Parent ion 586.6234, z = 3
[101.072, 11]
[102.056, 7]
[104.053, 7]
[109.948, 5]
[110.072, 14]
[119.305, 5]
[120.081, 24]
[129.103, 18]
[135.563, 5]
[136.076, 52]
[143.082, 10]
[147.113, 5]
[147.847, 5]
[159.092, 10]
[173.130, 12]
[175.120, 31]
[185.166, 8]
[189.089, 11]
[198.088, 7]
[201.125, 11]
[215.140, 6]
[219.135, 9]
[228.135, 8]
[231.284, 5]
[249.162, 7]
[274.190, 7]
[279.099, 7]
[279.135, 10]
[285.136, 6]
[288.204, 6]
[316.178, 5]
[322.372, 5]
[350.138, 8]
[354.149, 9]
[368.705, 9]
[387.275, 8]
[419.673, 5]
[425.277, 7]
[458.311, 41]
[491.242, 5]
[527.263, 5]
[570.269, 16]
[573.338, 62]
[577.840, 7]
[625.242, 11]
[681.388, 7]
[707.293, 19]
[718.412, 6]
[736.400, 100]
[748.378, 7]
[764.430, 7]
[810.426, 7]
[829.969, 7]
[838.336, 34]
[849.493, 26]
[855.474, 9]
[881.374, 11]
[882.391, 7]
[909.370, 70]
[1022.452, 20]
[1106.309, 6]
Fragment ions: y1 +R (175.120), y2 +V (274.190), y3 +L (387.275), y4 +A (458.311), y5 +D (573.338), y6 +Y (736.400), y6(2+) (368.705), y7 +I (849.493), b2 +FH (285.136), b7 (838.336), b7(2+) (419.673), b8 +A (909.370), b9 +I (1022.452), a8 (881.374), internal-YD (279.099), internal-YDA (350.138), internal-PHGDM[+15.9949]A (625.242), M immonium (104.053), H immonium (110.072), F immonium (120.081), Y immonium (136.076)
Suggested sequence: FHPHGDM[+15.9949]AIYDALVR
Conf.: tentative, 55%
Close rivals: FHPH[+15.9949]GDMAIYDALVR - speculative, 25%; FHP[+15.9949]HGDMAIYDALVR - speculative, 10%
The peaks do not settle the modification site.
Protein match: DNA gyrase subunit A (gyrA, A0A1M6D0Y0)

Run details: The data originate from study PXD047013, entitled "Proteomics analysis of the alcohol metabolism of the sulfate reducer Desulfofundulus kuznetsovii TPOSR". The sample was prepared from Desulfofundulus sp. TPOSR. The study asks which enzymes a newly isolated thermophilic sulfate reducer uses to oxidise methanol, since its methyl transferase operon is incomplete. Cells were grown with sulfate and methanol, ethanol or lactate as electron donor, in medium with or without cobalt and vitamin B12, and whole-cell proteomes were compared by label-free quantification. Recorded for this sample: strain: TPOSR (DSM 110707); genome: GCF_011393055.1; material: cells; treatment: lactate (20 mM) as electron donor; time: mid-exponential phase. For digestion, trypsin was used. Spectra were recorded on Orbitrap Exploris 480 using HCD fragmentation.